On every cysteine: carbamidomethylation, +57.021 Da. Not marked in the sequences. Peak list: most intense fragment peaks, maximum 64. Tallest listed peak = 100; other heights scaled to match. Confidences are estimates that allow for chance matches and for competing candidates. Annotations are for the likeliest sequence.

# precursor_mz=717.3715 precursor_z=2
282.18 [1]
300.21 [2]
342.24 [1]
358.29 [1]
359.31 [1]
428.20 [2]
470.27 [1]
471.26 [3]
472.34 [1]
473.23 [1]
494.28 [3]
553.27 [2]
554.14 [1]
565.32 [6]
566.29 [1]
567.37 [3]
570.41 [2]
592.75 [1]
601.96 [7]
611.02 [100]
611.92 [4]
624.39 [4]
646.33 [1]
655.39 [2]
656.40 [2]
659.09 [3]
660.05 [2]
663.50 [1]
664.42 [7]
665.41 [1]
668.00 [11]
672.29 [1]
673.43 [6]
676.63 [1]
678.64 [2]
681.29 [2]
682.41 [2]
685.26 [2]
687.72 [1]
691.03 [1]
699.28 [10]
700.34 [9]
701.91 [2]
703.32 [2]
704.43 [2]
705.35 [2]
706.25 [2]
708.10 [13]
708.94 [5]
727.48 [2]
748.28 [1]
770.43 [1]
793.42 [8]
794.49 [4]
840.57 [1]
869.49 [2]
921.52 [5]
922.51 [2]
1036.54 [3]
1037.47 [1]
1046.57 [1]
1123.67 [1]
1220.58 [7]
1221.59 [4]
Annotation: 611.02: y11++, 708.10: precursor-H2O++, 668.00: y12++, 793.42: y7, 601.96: y11-H2O++, 1220.58: y11, 664.42: y6, 565.32: y5, 921.52: y8, 1221.59: y11 isotope, 624.39: b6-NH3, 794.49: y7 isotope, 494.28: y4, 1036.54: y9, 1037.47: y9 isotope, 566.29: y5 isotope, 665.41: y6 isotope
Best match: VNPSDKEVAGYVR (confidence 99%)
Modifications: none
Chemical formula: C62H100N18O21
Calculated monoisotopic mass: 1432.7310 Da
Mass error: -1.8 ppm
Bonds covered: 8 of 12
Stretches of unproven order: P3-S4, G10-R13

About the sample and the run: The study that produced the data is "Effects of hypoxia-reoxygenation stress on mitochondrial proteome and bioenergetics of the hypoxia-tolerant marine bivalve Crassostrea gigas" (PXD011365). Species: Magallana gigas. Sample conditions: material: gill mitochondria; extract: phosphoprotein-enriched mitochondrial proteins. Protease: trypsin. Low-resolution MS/MS; allow 0.5 m/z on fragment masses.